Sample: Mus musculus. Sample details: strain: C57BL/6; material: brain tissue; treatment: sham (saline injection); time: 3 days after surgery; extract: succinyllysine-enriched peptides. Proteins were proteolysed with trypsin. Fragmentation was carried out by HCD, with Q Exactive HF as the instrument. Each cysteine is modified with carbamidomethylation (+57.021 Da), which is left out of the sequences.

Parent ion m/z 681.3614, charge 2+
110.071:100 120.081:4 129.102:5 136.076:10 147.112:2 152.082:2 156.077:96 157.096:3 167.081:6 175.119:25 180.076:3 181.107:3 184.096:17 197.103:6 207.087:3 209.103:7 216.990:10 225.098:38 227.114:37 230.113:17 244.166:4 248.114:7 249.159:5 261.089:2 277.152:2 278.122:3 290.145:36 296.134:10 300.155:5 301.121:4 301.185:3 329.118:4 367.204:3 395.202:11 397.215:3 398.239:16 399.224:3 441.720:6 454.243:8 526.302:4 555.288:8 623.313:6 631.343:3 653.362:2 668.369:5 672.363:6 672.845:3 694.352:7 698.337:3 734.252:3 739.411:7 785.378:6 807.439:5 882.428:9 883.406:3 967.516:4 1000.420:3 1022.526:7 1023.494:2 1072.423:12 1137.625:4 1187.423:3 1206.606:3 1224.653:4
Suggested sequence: HSAVK(+100.02)ALTGGIAH (90%)
Modifications: succinylation on K5; Molecular formula: C59H96N18O19; Mass error: -1.2 ppm; Matched intensity: 61%; Bonds covered: 12 of 12; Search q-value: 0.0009; Species: Mus musculus; Neutral mass: 1360.708 Da; Cleavage: one end was not made by the enzyme; Order taken from the database: none
Peak assignments: 110.071: imm(H), 156.077: y1, 197.103: a2, 207.087: b2-H2O, 209.103: y2-H2O, 225.098: b2, 227.114: y2, 278.122: b3-H2O, 296.134: b3, 300.155: int(K(+100.02)A), 395.202: b4, 397.215: y4, 399.224: int(AVK(+100.02)), 454.243: y5, 555.288: y6, 623.313: b5, 668.369: y7, 672.363: p-H2O++, 672.845: p-NH3++, 694.352: b6, 739.411: y8, 807.439: b7, 967.516: y9, 1022.526: b10, 1137.625: y11, 1224.653: y12